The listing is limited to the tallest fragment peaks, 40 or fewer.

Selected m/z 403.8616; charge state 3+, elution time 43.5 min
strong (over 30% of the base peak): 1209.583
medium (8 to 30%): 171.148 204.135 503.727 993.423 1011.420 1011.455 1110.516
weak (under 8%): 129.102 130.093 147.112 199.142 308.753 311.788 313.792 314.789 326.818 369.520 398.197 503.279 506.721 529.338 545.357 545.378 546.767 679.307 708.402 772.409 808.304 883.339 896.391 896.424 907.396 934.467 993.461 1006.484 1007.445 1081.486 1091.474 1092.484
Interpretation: unidentified

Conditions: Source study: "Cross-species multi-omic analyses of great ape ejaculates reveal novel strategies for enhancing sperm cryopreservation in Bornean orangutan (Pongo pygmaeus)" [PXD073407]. Species listed for the study: Pan troglodytes and Pongo pygmaeus. Sample details: material: sperm cells. Protease for the digest: trypsin. Instrument = Orbitrap Fusion.